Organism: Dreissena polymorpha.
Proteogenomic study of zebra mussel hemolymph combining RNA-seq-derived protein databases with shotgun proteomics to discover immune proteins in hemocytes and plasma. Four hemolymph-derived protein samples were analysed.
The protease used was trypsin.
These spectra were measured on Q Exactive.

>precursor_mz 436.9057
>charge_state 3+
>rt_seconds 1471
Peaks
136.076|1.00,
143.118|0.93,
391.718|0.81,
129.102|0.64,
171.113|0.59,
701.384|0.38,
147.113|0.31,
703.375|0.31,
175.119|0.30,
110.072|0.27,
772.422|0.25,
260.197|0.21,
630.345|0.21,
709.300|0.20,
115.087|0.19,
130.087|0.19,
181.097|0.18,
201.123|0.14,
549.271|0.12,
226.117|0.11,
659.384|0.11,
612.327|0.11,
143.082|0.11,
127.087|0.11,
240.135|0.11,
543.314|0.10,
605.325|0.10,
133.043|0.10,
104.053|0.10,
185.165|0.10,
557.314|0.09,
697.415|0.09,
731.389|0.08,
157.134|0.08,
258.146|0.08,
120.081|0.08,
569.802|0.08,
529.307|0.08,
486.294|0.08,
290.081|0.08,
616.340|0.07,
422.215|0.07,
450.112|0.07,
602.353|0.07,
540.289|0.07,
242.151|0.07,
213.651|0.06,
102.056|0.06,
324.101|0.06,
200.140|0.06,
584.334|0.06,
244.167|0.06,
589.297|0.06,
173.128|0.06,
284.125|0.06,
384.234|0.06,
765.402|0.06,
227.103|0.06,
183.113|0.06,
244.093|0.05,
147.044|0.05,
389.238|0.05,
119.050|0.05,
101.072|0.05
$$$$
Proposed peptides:
#1 VALQDPQPERR, 99%
Elemental formula: C55H93N19O18
Error: +0.5 ppm
Intensity explained: 29%
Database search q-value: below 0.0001
Protein: SERRATE/Ars2 N-terminal domain-containing protein (DPMN_101523, A0A9D4LIX3)
Protein's organism: Dreissena polymorpha
Annotation: 143.118: a2 | 391.718: y6++ | 171.113: b2 | 175.119: y1 | 605.325: y10++ | 557.314: y4 | 569.802: y9++ | 540.289: y4-NH3 | 102.056: immonium E | 765.402: y6-NH3 | 101.072: immonium Q
Looks chimeric with: VAASGPELK/2 at m/z 436.25, with 147.113: y1 | 242.151: b3 | 260.197: y2 | 389.238: y3 | 486.294: y4 | 543.314: y5 | 630.345: y6 | 701.384: y7 | 772.422: y8